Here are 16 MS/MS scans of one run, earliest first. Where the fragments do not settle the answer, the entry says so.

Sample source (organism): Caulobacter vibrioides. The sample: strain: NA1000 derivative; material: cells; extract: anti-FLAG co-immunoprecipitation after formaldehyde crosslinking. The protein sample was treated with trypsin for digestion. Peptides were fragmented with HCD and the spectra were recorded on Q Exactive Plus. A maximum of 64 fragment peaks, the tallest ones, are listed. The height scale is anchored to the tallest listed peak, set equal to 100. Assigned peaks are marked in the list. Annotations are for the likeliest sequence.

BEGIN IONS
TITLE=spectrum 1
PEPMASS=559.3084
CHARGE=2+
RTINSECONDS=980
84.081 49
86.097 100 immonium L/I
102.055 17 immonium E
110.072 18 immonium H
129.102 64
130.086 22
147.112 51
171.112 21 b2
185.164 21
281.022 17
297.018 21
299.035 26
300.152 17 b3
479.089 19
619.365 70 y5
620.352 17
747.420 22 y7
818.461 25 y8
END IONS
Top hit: LGEAGAPLHPR
How sure: probable, 90%
Formula: C49H80N16O14 | Calculated monoisotopic mass: 1116.6040 Da | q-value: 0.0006

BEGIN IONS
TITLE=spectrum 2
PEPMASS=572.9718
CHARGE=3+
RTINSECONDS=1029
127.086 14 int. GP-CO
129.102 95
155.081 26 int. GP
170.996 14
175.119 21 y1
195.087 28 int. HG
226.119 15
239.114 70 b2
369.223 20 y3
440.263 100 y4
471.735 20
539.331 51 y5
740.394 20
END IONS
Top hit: THGPVLSEDNKVAPPR
How sure: probable, 90%
Formula: C74H121N23O24 | Calculated monoisotopic mass: 1715.8955 Da | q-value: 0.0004

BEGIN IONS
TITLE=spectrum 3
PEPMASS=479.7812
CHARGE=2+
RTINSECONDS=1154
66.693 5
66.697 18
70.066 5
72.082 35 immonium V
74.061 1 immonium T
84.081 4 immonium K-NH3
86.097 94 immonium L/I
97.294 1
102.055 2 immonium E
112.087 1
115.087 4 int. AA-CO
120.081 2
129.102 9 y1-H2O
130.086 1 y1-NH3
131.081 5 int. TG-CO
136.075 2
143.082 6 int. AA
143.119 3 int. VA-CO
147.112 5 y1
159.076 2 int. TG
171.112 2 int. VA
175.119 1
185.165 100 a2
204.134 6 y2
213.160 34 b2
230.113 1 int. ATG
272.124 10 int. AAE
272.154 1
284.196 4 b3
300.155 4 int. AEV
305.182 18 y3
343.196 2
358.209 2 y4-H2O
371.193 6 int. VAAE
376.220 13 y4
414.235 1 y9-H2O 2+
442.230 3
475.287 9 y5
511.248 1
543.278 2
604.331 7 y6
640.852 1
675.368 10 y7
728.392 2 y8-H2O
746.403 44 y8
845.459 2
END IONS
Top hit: LVAAEVATGK
How sure: secure, 99%
Formula: C42H75N11O14 | Calculated monoisotopic mass: 957.5495 Da | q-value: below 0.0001

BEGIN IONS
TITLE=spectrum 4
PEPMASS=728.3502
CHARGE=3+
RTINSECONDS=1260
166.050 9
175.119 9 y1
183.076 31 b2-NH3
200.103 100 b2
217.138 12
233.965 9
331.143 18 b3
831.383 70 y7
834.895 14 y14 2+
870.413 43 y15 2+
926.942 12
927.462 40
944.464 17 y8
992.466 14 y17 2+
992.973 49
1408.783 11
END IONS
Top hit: AQMIADDQTHKLPESDVER
How sure: probable, 90%
Formula: C90H147N27O34S | Calculated monoisotopic mass: 2182.0324 Da | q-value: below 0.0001

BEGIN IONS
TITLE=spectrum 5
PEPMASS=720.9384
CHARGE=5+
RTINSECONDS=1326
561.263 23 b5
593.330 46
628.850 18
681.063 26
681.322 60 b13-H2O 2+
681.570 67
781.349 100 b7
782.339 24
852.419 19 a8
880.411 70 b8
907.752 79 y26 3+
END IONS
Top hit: RTDSTYGVPGHAHEHEGEAEAGHEEESAVTIGLK
How sure: uncertain, 60%
Could also be: something unlisted - uncertain, 40%

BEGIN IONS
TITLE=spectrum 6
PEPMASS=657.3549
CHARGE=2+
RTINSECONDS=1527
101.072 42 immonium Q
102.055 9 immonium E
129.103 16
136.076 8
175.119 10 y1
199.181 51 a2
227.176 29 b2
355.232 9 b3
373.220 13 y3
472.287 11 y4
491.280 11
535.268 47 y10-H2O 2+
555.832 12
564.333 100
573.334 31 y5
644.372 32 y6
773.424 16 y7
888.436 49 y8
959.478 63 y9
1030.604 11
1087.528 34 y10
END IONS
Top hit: LLQADEATVTPR
How sure: secure, 99%
Formula: C56H96N16O20 | Calculated monoisotopic mass: 1312.6987 Da | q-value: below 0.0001

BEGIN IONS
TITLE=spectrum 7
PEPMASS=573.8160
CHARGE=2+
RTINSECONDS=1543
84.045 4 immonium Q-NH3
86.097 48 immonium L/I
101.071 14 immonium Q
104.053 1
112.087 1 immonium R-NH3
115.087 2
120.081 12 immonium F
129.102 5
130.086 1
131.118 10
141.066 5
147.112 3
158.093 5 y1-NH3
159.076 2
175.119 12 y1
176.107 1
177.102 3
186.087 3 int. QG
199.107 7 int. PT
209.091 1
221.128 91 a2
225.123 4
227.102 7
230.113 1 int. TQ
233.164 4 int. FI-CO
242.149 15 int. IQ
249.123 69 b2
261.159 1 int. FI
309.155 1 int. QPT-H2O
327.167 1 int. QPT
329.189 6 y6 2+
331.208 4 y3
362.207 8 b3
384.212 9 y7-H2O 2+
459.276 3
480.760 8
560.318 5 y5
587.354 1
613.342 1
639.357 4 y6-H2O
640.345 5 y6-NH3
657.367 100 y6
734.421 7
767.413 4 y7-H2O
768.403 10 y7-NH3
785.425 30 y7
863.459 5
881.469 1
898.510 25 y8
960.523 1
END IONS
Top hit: TFIQPTQGVR
How sure: secure, 99%
Formula: C51H83N15O15 | Calculated monoisotopic mass: 1145.6193 Da | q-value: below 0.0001

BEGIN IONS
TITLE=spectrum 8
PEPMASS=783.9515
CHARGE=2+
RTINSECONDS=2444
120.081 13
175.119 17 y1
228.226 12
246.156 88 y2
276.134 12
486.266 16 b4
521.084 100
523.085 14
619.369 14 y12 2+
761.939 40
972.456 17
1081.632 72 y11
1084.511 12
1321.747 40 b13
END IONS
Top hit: TVERPAVIAAIAEAR
How sure: probable, 90%
Formula: C68H119N21O21 | Calculated monoisotopic mass: 1565.8889 Da | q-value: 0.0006

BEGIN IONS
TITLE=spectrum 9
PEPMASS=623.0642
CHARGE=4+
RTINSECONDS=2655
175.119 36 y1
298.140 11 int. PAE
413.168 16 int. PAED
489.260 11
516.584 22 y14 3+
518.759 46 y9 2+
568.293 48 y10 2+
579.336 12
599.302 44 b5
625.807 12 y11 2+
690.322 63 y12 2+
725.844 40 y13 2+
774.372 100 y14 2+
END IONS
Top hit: IENLEIVMPAEDVPGGERPMHR
How sure: probable, 90%
Formula: C106H173N31O34S2 | Calculated monoisotopic mass: 2488.2203 Da | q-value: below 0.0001

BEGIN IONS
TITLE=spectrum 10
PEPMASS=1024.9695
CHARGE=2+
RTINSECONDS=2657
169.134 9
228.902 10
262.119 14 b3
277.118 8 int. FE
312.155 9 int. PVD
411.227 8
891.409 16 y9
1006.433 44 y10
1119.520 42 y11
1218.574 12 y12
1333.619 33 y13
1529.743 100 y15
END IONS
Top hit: GGFEEPVDVIDC[+57.0215]GNAGTGVR
How sure: probable, 90%
Formula: C85H133N25O32S | Calculated monoisotopic mass: 2047.9269 Da | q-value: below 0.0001

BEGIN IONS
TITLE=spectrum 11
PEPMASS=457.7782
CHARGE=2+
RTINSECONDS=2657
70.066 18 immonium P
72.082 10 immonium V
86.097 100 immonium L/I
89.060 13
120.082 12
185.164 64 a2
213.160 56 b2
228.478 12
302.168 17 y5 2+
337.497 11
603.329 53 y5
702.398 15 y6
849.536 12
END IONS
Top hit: IVVPMLSR
How sure: probable, 90%
Formula: C41H75N11O10S | Calculated monoisotopic mass: 913.5419 Da | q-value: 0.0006

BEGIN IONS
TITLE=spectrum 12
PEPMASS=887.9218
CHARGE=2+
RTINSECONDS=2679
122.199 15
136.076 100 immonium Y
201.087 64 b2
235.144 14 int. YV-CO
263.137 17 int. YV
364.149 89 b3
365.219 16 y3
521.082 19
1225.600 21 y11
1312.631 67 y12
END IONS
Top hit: AEYVSTTDTEALEAFK
How sure: probable, 90%
Formula: C78H119N17O30 | Calculated monoisotopic mass: 1773.8309 Da | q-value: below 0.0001

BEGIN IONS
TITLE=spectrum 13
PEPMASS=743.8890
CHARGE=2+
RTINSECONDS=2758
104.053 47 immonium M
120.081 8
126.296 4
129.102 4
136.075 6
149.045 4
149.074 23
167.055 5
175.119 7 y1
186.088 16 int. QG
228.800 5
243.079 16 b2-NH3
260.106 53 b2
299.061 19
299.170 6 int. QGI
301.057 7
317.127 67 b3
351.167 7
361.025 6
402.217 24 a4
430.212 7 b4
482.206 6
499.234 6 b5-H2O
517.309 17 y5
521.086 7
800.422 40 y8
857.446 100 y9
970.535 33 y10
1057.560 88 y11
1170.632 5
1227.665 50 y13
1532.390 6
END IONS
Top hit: MQGISLGPADLAASR
How sure: secure, 99%
Formula: C62H107N19O21S | Calculated monoisotopic mass: 1485.7610 Da | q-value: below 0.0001

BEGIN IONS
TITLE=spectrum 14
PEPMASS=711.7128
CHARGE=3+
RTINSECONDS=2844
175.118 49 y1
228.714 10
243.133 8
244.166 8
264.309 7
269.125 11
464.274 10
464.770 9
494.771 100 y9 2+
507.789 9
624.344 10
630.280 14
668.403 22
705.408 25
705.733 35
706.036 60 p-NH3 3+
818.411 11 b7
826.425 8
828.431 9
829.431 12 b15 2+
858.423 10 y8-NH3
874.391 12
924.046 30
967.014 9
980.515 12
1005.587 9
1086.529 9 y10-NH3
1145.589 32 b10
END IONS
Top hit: RVEYGNVIVDLGRGEGIMR
How sure: uncertain, 60%
Could also be: something unlisted - uncertain, 40%

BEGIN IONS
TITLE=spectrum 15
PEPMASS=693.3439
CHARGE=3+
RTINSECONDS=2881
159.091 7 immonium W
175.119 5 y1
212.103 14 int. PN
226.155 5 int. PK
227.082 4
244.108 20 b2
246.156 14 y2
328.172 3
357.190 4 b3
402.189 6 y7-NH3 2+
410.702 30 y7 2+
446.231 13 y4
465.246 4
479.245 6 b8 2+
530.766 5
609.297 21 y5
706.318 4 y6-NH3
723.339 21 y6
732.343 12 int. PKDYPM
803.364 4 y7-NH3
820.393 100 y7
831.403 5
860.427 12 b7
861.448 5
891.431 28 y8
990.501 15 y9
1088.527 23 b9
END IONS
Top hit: WGLPKDYPMVAPNYAEAR
How sure: secure, 99%
Formula: C96H140N24O26S | Calculated monoisotopic mass: 2077.0091 Da | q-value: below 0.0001

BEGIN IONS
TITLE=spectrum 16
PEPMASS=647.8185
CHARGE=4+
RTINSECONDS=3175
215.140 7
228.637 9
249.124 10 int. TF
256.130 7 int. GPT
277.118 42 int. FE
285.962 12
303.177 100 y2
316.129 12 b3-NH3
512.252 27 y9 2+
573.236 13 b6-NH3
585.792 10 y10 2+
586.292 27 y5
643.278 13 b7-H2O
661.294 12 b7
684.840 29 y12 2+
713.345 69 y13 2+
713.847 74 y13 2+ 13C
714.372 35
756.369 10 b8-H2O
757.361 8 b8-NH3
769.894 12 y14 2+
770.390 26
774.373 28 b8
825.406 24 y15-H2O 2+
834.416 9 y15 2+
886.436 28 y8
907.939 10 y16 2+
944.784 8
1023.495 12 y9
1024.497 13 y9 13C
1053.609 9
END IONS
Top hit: QGFADAALFEIGPTFHGDKPADQR
How sure: probable, 90%
Formula: C116H170N32O36 | Calculated monoisotopic mass: 2587.2455 Da | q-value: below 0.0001